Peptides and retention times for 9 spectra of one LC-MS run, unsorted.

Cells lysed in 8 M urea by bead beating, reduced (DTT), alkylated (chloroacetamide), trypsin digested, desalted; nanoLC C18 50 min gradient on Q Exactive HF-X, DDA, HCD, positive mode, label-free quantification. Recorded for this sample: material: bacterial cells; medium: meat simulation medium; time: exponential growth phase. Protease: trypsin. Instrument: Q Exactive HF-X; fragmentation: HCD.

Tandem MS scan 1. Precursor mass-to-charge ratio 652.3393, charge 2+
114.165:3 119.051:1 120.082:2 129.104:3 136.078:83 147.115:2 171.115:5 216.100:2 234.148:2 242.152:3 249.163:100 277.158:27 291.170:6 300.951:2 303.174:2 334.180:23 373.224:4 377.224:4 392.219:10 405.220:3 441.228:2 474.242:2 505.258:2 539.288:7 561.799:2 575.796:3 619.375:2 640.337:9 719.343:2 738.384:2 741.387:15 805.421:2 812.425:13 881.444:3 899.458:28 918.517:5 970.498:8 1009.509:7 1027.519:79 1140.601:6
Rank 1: YLGASATTFTGSK
Reliability: 0.99
Peak identities:
114.165 3 unassigned
119.051 1 unassigned
120.082 2 Imm-F
129.104 3 y1-18
136.078 83 Imm-Y
147.115 2 y1
171.115 5 int LG
216.100 2 int GAS
234.148 2 y2
242.152 3 int LGA
249.163 100 a2
277.158 27 b2
291.170 6 y3
300.951 2 unassigned
303.174 2 unassigned
334.180 23 b3
373.224 4 unassigned
377.224 4 a4
392.219 10 y4
405.220 3 b4
441.228 2 y9-18^2
474.242 2 b5-18
505.258 2 y11-18^2
539.288 7 y5
561.799 2 y12-18^2
575.796 3 unassigned
619.375 2 unassigned
640.337 9 y6
719.343 2 unassigned
738.384 2 unassigned
741.387 15 y7
805.421 2 unassigned
812.425 13 y8
881.444 3 y9-18
899.458 28 y9
918.517 5 unassigned
970.498 8 y10
1009.509 7 y11-18
1027.519 79 y11
1140.601 6 y12
RT: 40.6 min

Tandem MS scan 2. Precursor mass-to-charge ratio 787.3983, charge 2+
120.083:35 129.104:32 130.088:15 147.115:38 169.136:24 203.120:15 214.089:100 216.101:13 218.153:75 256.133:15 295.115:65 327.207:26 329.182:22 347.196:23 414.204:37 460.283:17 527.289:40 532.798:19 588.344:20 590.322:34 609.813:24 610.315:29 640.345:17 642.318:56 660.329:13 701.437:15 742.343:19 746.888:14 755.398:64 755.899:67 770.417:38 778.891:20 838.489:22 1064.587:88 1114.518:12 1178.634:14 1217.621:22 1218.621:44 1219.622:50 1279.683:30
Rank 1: FM(+15.99)TNPEHIQIEAK
Reliability: 0.99
Peak identities:
120.083 35 Imm-F
129.104 32 y1-18
130.088 15 y1-17
147.115 38 y1
169.136 24 unassigned
203.120 15 unassigned
214.089 100 unassigned
216.101 13 unassigned
218.153 75 y2
256.133 15 unassigned
295.115 65 b2
327.207 26 unassigned
329.182 22 unassigned
347.196 23 y3
414.204 37 unassigned
460.283 17 y4
527.289 40 unassigned
532.798 19 y9^2
588.344 20 y5
590.322 34 unassigned
609.813 24 unassigned
610.315 29 unassigned
640.345 17 y11^2
642.318 56 unassigned
660.329 13 unassigned
701.437 15 unassigned
742.343 19 unassigned
746.888 14 unassigned
755.398 64 prec-64^2
755.899 67 prec-64^2 isotope
770.417 38 unassigned
778.891 20 prec-17^2
838.489 22 y7
1064.587 88 y9
1114.518 12 b9
1178.634 14 y10
1217.621 22 unassigned
1218.621 44 unassigned
1219.622 50 unassigned
1279.683 30 y11
RT: 38.2 min

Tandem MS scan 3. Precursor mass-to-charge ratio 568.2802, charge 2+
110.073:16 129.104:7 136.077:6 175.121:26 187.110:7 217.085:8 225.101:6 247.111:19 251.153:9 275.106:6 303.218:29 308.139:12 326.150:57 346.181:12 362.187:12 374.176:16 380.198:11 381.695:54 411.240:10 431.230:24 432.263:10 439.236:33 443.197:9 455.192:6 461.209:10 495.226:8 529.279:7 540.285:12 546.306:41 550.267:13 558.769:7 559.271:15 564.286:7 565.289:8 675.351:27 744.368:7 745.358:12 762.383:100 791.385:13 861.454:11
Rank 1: (-17.03)-QYVSENEKR
Reliability: 0.99
Peak identities:
110.073 16 unassigned
129.104 7 unassigned
136.077 6 Imm-Y
175.121 26 y1
187.110 7 int VS
217.085 8 int SE
225.101 6 unassigned
247.111 19 a2
251.153 9 unassigned
275.106 6 b2
303.218 29 y2
308.139 12 unassigned
326.150 57 unassigned
346.181 12 a3
362.187 12 unassigned
374.176 16 b3
380.198 11 unassigned
381.695 54 y6^2
411.240 10 unassigned
431.230 24 y7^2
432.263 10 y3
439.236 33 unassigned
443.197 9 b4-18
455.192 6 unassigned
461.209 10 b4
495.226 8 unassigned
529.279 7 y4-17
540.285 12 unassigned
546.306 41 y4
550.267 13 unassigned
558.769 7 unassigned
559.271 15 prec-18^2
564.286 7 unassigned
565.289 8 unassigned
675.351 27 y5
744.368 7 y6-18
745.358 12 y6-17
762.383 100 y6
791.385 13 unassigned
861.454 11 y7
RT: 27.8 min

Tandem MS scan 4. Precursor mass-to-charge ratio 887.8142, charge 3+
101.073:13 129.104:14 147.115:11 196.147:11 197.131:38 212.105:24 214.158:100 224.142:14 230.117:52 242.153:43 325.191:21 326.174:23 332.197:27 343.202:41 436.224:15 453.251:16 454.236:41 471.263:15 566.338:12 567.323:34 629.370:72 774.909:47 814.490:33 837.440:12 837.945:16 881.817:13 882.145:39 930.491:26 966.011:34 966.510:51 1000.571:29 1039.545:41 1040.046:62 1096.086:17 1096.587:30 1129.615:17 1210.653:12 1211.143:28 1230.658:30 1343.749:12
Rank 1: QITQLFASVDNTLTEWGKPTVNAK
Reliability: 0.99
Peak identities:
101.073 13 a1
129.104 14 y1-18
147.115 11 y1
196.147 11 unassigned
197.131 38 unassigned
212.105 24 int TQ-18
214.158 100 a2
224.142 14 b2-18
230.117 52 int TQ
242.153 43 b2
325.191 21 b3-18
326.174 23 b3-17
332.197 27 y3
343.202 41 b3
436.224 15 unassigned
453.251 16 b4-18
454.236 41 b4-17
471.263 15 b4
566.338 12 b5-18
567.323 34 b5-17
629.370 72 y6
774.909 47 unassigned
814.490 33 y8
837.440 12 y15^2
837.945 16 y15^2 isotope
881.817 13 prec-18^3
882.145 39 prec-17^3
930.491 26 y17^2
966.011 34 y18^2
966.510 51 y18^2 isotope
1000.571 29 y9
1039.545 41 y19^2
1040.046 62 y19^2 isotope
1096.086 17 y20^2
1096.587 30 y20^2 isotope
1129.615 17 y10
1210.653 12 y22^2
1211.143 28 unassigned
1230.658 30 y11
1343.749 12 y12
RT: 61.6 min

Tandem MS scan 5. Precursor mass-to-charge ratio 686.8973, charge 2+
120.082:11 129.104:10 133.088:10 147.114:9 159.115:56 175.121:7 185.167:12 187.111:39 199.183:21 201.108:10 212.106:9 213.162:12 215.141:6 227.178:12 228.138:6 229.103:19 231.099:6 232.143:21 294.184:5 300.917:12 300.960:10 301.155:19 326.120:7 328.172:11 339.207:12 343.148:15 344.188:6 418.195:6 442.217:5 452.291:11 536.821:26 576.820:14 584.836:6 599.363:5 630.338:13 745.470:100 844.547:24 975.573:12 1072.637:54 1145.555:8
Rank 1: SVNPMVPLQLFK
Reliability: 0.99
Peak identities:
120.082 11 Imm-F
129.104 10 y1-18
133.088 10 unassigned
147.114 9 y1
159.115 56 a2
175.121 7 unassigned
185.167 12 unassigned
187.111 39 b2
199.183 21 unassigned
201.108 10 int PM-28
212.106 9 int NP
213.162 12 unassigned
215.141 6 unassigned
227.178 12 unassigned
228.138 6 unassigned
229.103 19 int PM
231.099 6 unassigned
232.143 21 unassigned
294.184 5 y2
300.917 12 unassigned
300.960 10 unassigned
301.155 19 b3
326.120 7 unassigned
328.172 11 int PMV
339.207 12 int PLQ
343.148 15 int NPM
344.188 6 unassigned
418.195 6 unassigned
442.217 5 int VNPM
452.291 11 int PLQL
536.821 26 y9^2
576.820 14 unassigned
584.836 6 unassigned
599.363 5 int PLQLF
630.338 13 unassigned
745.470 100 y6
844.547 24 y7
975.573 12 y8
1072.637 54 y9
1145.555 8 unassigned
RT: 60.8 min

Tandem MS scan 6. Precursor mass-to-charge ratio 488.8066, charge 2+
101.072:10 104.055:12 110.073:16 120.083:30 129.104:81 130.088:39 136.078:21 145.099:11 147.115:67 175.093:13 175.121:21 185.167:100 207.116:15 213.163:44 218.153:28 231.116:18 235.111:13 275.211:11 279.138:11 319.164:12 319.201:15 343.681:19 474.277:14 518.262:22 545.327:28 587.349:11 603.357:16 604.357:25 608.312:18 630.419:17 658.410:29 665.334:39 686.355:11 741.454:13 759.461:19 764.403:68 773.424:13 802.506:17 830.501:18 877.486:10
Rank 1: RFGLAITAK
Reliability: 0.99
Peak identities:
101.072 10 unassigned
104.055 12 unassigned
110.073 16 unassigned
120.083 30 Imm-F
129.104 81 y1-18
130.088 39 y1-17
136.078 21 unassigned
145.099 11 unassigned
147.115 67 y1
175.093 13 unassigned
175.121 21 unassigned
185.167 100 unassigned
207.116 15 unassigned
213.163 44 unassigned
218.153 28 y2
231.116 18 unassigned
235.111 13 unassigned
275.211 11 unassigned
279.138 11 unassigned
319.164 12 unassigned
319.201 15 y3
343.681 19 unassigned
474.277 14 unassigned
518.262 22 unassigned
545.327 28 b5
587.349 11 unassigned
603.357 16 unassigned
604.357 25 unassigned
608.312 18 unassigned
630.419 17 a6
658.410 29 b6
665.334 39 unassigned
686.355 11 unassigned
741.454 13 b7-18
759.461 19 b7
764.403 68 unassigned
773.424 13 unassigned
802.506 17 a8
830.501 18 b8
877.486 10 unassigned
Probable co-eluting peptide: VIVFAQGDK (2+, m/z 488.78): b2 213.163, y3 319.164, y5 518.262, y6 665.334, y7 764.403, y8 877.486
RT: 40.4 min

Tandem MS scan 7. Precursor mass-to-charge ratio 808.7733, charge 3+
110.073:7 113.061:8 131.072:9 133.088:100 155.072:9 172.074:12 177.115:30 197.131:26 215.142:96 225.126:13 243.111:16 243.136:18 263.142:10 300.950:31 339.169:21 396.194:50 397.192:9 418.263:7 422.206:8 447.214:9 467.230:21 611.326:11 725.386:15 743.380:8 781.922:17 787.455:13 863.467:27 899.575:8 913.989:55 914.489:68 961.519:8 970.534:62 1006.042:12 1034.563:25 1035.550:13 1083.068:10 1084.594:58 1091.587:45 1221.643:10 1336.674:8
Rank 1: EINGALTYLLDHPEAPLSALMR
Reliability: 0.90
Peak identities:
110.073 7 Imm-H
113.061 8 unassigned
131.072 9 unassigned
133.088 100 unassigned
155.072 9 unassigned
172.074 12 int NG
177.115 30 unassigned
197.131 26 unassigned
215.142 96 a2
225.126 13 b2-18
243.111 16 int NGA
243.136 18 b2
263.142 10 unassigned
300.950 31 unassigned
339.169 21 b3-18
396.194 50 b4-18
397.192 9 unassigned
418.263 7 unassigned
422.206 8 unassigned
447.214 9 unassigned
467.230 21 b5-18
611.326 11 y11^2
725.386 15 y13^2
743.380 8 unassigned
781.922 17 y14^2
787.455 13 y7
863.467 27 y15^2
899.575 8 unassigned
913.989 55 y16^2
914.489 68 y16^2 isotope
961.519 8 y17-18^2
970.534 62 y17^2
1006.042 12 y18^2
1034.563 25 y19^2
1035.550 13 unassigned
1083.068 10 y20-17^2
1084.594 58 y10
1091.587 45 y20^2
1221.643 10 y11
1336.674 8 y12
RT: 66.4 min

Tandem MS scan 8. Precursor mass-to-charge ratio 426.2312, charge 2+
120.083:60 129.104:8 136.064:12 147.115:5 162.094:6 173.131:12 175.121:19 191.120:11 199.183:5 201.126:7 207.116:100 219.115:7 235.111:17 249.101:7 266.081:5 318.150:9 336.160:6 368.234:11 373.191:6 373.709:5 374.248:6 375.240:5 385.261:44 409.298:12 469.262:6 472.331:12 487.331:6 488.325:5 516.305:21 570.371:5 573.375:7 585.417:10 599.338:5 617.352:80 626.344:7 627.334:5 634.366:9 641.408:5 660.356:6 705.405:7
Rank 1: SFTMPLR
Reliability: 0.95
Peak identities:
120.083 60 Imm-F
129.104 8 unassigned
136.064 12 unassigned
147.115 5 unassigned
162.094 6 unassigned
173.131 12 unassigned
175.121 19 y1
191.120 11 unassigned
199.183 5 unassigned
201.126 7 unassigned
207.116 100 a2
219.115 7 unassigned
235.111 17 b2
249.101 7 unassigned
266.081 5 unassigned
318.150 9 b3-18
336.160 6 b3
368.234 11 y3-17
373.191 6 unassigned
373.709 5 y6-18^2
374.248 6 unassigned
375.240 5 unassigned
385.261 44 y3
409.298 12 unassigned
469.262 6 unassigned
472.331 12 unassigned
487.331 6 unassigned
488.325 5 unassigned
516.305 21 y4
570.371 5 unassigned
573.375 7 unassigned
585.417 10 unassigned
599.338 5 y5-18
617.352 80 y5
626.344 7 unassigned
627.334 5 unassigned
634.366 9 unassigned
641.408 5 unassigned
660.356 6 unassigned
705.405 7 unassigned
RT: 45.7 min

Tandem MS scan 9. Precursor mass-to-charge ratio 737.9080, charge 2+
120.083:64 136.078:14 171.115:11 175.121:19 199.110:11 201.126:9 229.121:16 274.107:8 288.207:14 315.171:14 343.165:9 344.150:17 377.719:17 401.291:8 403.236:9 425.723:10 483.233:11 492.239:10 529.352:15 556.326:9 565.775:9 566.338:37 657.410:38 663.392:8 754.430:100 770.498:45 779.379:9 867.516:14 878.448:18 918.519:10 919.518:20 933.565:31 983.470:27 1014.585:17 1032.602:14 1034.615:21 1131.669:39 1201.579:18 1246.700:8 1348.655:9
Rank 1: LDDPTYLQQILR
Reliability: 0.99
Peak identities:
120.083 64 unassigned
136.078 14 Imm-Y
171.115 11 unassigned
175.121 19 y1
199.110 11 int PT
201.126 9 a2
229.121 16 b2
274.107 8 unassigned
288.207 14 y2
315.171 14 unassigned
343.165 9 unassigned
344.150 17 b3
377.719 17 unassigned
401.291 8 y3
403.236 9 unassigned
425.723 10 unassigned
483.233 11 unassigned
492.239 10 unassigned
529.352 15 y4
556.326 9 unassigned
565.775 9 unassigned
566.338 37 y9^2
657.410 38 y5
663.392 8 unassigned
754.430 100 unassigned
770.498 45 y6
779.379 9 unassigned
867.516 14 unassigned
878.448 18 unassigned
918.519 10 unassigned
919.518 20 unassigned
933.565 31 y7
983.470 27 unassigned
1014.585 17 unassigned
1032.602 14 unassigned
1034.615 21 y8
1131.669 39 y9
1201.579 18 unassigned
1246.700 8 y10
1348.655 9 unassigned
Probable co-eluting peptide: LGEHNIDVLEGNEQFINAAK (3+, m/z 737.72): b2 171.115, y4 403.236, y6 663.392, b7 779.379, b8 878.448
RT: 57.1 min